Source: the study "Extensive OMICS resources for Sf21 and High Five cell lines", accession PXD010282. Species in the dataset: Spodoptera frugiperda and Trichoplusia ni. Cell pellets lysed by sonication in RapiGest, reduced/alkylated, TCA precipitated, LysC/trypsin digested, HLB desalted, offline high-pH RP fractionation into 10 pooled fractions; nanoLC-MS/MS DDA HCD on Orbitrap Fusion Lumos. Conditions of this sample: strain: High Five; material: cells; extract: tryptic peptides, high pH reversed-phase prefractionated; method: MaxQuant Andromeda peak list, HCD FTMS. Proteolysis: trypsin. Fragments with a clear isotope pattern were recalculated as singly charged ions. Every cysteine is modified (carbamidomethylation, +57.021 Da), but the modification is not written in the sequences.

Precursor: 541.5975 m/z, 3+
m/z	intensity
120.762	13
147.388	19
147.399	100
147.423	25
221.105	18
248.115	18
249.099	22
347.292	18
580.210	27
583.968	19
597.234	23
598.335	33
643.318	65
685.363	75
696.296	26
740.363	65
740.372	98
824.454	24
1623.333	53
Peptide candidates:
#1 QHSDEVELSSHLNK (confidence 90%)
Modified residues: none; Molecular formula: C67H107N21O26; Error: +0.7 ppm; Share of listed intensity explained: 30%; Residues the ladder does not order: Q1-E5, E7-L8, S10-K14
Marked peaks: 598.335: y5; 685.363: y6; 597.234: b5; 696.296: b6; 248.115: b2-H2O; 249.099: b2-NH3; 580.210: b5-NH3